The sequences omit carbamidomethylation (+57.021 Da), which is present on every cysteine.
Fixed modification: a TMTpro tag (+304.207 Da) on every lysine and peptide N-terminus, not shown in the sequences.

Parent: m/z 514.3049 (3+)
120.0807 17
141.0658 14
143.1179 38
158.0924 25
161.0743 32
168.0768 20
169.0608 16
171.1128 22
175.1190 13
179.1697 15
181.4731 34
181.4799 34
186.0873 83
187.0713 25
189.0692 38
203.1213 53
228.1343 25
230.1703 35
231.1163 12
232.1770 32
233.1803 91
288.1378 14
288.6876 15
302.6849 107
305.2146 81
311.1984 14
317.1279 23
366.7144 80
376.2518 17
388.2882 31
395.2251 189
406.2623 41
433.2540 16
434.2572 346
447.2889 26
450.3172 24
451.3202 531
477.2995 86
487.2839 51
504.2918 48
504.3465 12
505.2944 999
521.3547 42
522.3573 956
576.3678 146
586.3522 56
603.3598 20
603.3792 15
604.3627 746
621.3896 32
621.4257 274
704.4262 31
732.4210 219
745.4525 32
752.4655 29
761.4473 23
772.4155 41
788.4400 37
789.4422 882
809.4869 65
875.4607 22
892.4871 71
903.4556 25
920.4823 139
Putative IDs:
#1 EAVQGMVAK	confident, 99%
Calculated monoisotopic mass: 1539.8940 Da | Mass error: -0.7 ppm | Explained intensity: 85% | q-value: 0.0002
Peak assignments: {"internal AV-CO": 143.1179, "internal QG-CO": 158.0924, "internal GM-CO": 161.0743, "internal AV": 171.1128, "internal QG": 186.0873, "internal GM": 189.0692, "internal MV-CO": 203.1213, "internal VQ": 228.1343, "internal MV": 231.1163, "internal GMV": 288.1378, "tag ion": 305.2146, "internal QGM": 317.1279, "a1": 406.2623, "b1": 434.2572, "y1": 451.3202, "a2": 477.2995, "b2-H2O": 487.2839, "y2-H2O": 504.3465, "b2": 505.2944, "y2": 522.3573, "a3": 576.3678, "b3-H2O": 586.3522, "b3": 604.3627, "y3": 621.4257, "a4": 704.4262, "b4": 732.4210, "y4": 752.4655, "a5": 761.4473, "b5-NH3": 772.4155, "b5": 789.4422, "y5": 809.4869, "a6": 892.4871, "b6-NH3": 903.4556, "b6": 920.4823}

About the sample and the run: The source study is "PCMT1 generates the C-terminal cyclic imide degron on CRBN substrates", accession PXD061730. Species listed for the study: Homo sapiens and Mus musculus. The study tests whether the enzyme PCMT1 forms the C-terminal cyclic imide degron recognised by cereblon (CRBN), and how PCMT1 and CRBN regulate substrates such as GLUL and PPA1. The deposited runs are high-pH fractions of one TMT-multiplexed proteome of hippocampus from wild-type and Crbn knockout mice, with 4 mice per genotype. Sample conditions: run type: fraction series; material: hippocampus; tmt channels: wild type and Crbn knockout mice (4 each); fraction: 10. The proteins were cleaved with trypsin. These are HCD spectra acquired on Orbitrap Eclipse.